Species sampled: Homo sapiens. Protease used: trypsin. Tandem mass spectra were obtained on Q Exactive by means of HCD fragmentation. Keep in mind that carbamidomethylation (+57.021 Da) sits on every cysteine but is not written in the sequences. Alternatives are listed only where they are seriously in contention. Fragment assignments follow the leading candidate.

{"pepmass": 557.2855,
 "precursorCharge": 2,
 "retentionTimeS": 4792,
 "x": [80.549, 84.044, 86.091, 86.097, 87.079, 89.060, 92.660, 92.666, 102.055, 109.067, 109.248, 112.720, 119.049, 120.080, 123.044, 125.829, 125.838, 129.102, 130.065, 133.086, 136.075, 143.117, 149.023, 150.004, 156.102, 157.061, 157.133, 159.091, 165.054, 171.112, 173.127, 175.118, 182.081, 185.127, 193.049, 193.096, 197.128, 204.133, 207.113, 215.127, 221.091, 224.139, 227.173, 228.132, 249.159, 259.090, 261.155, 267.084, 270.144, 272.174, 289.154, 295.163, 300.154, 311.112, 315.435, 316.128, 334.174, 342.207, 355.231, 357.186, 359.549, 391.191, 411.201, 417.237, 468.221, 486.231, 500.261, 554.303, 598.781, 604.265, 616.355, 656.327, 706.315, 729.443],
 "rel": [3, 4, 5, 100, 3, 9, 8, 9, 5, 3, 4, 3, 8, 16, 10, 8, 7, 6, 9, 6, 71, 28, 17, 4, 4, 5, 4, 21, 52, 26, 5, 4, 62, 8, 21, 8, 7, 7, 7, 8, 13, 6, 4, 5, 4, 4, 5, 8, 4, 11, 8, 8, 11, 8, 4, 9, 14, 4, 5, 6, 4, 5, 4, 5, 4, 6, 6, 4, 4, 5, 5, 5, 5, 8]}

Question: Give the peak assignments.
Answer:
m/z 182.081: y1
m/z 295.163: y2
m/z 171.112: b2
m/z 300.154: b3
m/z 486.231: b4
m/z 656.327: b6
m/z 468.221: b4-H2O
m/z 143.117: a2
m/z 193.096: internal GY-CO
m/z 221.091: internal GY
m/z 316.128: internal EW
m/z 334.174: internal IGY
m/z 84.044: imm E-H2O
m/z 86.097: imm L/I
m/z 102.055: imm E
m/z 136.075: imm Y
m/z 159.091: imm W

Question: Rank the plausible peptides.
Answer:
1) GLEWIGYIY (0.99)